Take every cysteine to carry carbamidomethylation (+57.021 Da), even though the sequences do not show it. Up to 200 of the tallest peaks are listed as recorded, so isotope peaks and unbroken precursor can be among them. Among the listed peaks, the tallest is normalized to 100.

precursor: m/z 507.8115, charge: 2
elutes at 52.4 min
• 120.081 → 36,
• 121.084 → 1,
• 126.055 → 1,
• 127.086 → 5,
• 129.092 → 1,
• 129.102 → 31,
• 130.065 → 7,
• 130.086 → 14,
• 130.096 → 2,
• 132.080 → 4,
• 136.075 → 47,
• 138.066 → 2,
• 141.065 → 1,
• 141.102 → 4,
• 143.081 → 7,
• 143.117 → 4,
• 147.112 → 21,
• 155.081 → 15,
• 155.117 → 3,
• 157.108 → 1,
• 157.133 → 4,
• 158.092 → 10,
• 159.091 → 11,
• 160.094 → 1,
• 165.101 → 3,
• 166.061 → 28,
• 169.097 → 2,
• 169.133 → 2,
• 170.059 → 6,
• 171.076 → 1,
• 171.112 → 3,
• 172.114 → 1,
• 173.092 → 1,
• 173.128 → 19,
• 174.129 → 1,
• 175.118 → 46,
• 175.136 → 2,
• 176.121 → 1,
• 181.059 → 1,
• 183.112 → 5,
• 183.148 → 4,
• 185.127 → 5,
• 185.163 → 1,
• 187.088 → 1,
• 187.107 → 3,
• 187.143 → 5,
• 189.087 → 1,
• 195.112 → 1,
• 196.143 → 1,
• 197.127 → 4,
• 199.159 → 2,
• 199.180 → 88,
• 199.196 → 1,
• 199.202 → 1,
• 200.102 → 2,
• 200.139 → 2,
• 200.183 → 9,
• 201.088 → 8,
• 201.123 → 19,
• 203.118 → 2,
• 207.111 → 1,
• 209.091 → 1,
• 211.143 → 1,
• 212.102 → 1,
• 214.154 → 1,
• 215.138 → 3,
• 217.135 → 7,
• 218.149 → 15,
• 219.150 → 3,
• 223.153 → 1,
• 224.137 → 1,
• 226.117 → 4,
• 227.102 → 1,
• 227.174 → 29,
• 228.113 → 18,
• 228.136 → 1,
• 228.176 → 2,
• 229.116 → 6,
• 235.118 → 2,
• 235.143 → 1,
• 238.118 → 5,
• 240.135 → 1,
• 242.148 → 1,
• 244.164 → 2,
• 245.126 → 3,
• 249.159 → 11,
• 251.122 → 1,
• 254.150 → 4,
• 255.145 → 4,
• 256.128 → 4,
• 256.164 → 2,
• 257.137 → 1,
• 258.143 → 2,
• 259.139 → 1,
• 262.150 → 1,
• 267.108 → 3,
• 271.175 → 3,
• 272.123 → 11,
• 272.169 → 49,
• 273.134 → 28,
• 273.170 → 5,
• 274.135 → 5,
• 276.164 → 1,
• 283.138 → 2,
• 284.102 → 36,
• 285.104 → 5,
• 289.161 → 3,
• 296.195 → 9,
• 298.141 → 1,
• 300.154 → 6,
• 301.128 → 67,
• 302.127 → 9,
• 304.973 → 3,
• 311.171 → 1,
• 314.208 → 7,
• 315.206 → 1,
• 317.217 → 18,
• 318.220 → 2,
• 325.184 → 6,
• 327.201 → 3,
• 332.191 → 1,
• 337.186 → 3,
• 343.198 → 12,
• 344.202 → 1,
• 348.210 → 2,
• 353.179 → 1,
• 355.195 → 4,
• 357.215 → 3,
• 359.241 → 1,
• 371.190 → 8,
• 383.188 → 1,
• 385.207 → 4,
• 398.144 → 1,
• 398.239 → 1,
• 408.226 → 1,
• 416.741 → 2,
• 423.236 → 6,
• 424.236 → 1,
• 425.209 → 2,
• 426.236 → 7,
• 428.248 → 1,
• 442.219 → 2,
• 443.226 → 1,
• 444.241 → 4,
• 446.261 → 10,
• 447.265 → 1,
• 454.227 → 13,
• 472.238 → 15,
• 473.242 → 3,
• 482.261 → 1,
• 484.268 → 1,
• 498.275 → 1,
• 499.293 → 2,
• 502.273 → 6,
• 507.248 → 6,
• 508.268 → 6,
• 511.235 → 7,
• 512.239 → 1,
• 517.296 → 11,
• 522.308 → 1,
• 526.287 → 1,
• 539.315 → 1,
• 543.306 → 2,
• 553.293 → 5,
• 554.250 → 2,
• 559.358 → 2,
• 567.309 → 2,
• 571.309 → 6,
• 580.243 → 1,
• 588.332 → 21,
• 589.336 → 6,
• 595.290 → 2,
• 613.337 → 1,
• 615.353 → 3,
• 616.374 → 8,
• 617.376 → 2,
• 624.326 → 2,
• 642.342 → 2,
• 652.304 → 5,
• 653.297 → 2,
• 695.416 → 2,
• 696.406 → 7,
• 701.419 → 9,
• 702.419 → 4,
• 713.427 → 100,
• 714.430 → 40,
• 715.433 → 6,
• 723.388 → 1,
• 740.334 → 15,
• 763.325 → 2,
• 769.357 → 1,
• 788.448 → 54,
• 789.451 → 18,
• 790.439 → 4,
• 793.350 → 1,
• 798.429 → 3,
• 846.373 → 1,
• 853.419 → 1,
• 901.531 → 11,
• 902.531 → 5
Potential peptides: {"ILSLAAEVAK": 0.99}
Elemental formula: C46H83N11O14 | Precursor mass error: -3.6 ppm | Intensity explained: 31% | Bond coverage: 9 of 9 | Source protein: IQ calmodulin-binding motif-containing protein 1 (Iqcb1, Q8BP00) | Location: 10-19 | Precursor neutral mass: 1013.608 Da | Residues whose order the peaks leave open: none
Peak identities: {"147.112": "y1", "218.149": "y2", "317.217": "y3", "446.261": "y4", "517.296": "y5", "588.332": "y6", "701.419": "y7", "788.448": "y8", "901.531": "y9", "227.174": "b2", "314.208": "b3", "129.102": "y1-H2O", "130.086": "y1-NH3", "200.139": "y2-H2O", "201.123": "y2-NH3", "428.248": "y4-H2O", "571.309": "y6-NH3", "296.195": "b3-H2O", "199.180": "a2", "499.293": "precursor-NH3^2+", "256.164": "internal LAA", "272.123": "internal AAE", "300.154": "internal AEV", "343.198": "internal SLAA", "371.190": "internal AAEV", "385.207": "internal LAAE", "228.176": "b2 isotope", "318.220": "y3 isotope", "344.202": "internal SLAA isotope", "447.265": "y4 isotope", "589.336": "y6 isotope", "702.419": "y7 isotope", "789.451": "y8 isotope", "902.531": "y9 isotope"}
Probably mixed in: YHPGTVALR, 2+, precursor 507.28. Ions: y1 175.118, b2 301.128, y3 359.241, y5 559.358, y6 616.374, y7 713.427

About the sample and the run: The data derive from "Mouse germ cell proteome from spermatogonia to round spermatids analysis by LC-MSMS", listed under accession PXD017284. Origin (species): Mus musculus. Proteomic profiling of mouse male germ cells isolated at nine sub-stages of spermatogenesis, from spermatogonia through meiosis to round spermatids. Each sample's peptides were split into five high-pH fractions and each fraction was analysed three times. Experimental condition: material: male germ cells; fraction: fraction 4. Enzyme: trypsin. Instrument: Q Exactive HF (fragmentation by HCD).